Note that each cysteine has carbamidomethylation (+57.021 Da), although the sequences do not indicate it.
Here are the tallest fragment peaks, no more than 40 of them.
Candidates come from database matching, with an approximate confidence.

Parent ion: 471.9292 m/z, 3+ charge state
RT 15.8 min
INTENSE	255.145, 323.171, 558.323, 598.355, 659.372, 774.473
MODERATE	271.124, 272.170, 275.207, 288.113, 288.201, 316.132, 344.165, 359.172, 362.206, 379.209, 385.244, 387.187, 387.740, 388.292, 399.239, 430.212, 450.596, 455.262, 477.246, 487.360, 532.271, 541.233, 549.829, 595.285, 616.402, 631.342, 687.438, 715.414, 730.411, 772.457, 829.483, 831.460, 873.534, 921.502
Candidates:
1. M[+15.9949]APPQVSAEVLKK [firm, 99%]
Monoisotopic mass: 1412.7697 Da
Bonds covered: 9 of 12
Observed mass: 1412.766 Da
Residues whose order the peaks leave open: M1-A2, P4-Q5
Fragment matches: 275.21 = y2, 388.29 = y3, 487.36 = y4, 616.40 = y5, 687.44 = y6, 774.47 = y7, 387.74 = y7^2, 873.53 = y8, 549.83 = y10^2, 598.36 = y11^2, 399.24 = y11^3, 316.13 = b3, 477.25 = b5-CH4SO, 450.60 = precursor-CH4SO^3, 323.17 = int PPQ, 387.19 = int VSAE
Probably mixed in: LGITPVTGGK/2 at m/z 471.78, with 362.21 = y4, 385.24 = b4, 558.32 = y6, 659.37 = y7, 772.46 = y8

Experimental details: The protease used was trypsin. MS2 spectra: HCD, acquired on Orbitrap Exploris 480.